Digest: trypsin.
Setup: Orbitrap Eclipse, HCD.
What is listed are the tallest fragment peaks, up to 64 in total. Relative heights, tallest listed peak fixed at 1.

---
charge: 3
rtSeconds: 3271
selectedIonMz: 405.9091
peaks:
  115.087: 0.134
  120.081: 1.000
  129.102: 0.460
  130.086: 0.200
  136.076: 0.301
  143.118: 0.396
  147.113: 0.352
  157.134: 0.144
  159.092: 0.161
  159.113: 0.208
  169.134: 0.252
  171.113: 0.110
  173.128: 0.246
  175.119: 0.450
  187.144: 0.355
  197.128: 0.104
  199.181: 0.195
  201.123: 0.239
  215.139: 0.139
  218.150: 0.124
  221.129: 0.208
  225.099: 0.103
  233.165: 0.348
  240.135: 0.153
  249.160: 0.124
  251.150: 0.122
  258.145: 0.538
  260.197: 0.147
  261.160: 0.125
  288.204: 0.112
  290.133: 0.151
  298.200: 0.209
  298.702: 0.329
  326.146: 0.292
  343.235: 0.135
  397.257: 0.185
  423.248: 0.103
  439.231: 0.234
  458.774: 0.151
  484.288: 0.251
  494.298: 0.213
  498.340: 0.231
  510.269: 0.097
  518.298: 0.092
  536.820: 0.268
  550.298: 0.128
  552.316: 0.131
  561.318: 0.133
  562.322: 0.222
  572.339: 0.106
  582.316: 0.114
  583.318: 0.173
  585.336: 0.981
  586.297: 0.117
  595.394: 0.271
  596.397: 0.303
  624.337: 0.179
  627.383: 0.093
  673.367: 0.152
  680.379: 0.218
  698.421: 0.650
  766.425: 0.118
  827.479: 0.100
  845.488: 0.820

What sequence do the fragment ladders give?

Precursor neutral mass is 1214.705 Da (m/z 405.9091, charge state 3+).

y ions: C-terminus first, starting mass water plus a proton (19.018):
y1 147.113: +128.095 = K
y2 260.197: +113.084 = L/I
y3 397.257: +137.060 = H
y4 484.288: +87.031 = S
y5 585.336: +101.048 = T
y6 698.421: +113.085 = L/I
y7 845.488: +147.067 = F
Delta mass, final y ion to intact peptide (MH+): 370.22 = a gap of unknown composition

b ladder, read from the N-terminal end, beginning with a proton (1.007):
b2 201.123: +200.116 = a gap that fits L/I + S, or T + V (order open)
b3 258.145: +57.022 = G
b5 518.298: +260.153 = a gap that fits F + L/I (order open)

b 258.145 plus y 845.488 differs from the neutral mass plus two protons by 113.09 = L/I

These steps get as far as <gap 200.116>GLFLTSHLK, leaving the gaps open. Mass does not tell L from I, so L stands for either.

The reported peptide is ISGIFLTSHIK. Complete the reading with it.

IS weighs 200.116, for the gap of 200.116.
Calculated mass 1214.702 Da; observed 1214.705 Da.

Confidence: 99%
Peak annotations: {"147.113": "y1", "260.197": "y2", "397.257": "y3", "484.288": "y4", "585.336": "y5", "698.421": "y6", "845.488": "y7", "423.248": "y7++", "201.123": "b2", "258.145": "b3", "518.298": "b5", "129.102": "y1-H2O", "130.086": "y1-NH3", "827.479": "y7-H2O", "240.135": "b3-H2O", "173.128": "a2", "326.146": "int(TSH)", "439.231": "int(LTSH)", "120.081": "F immonium"}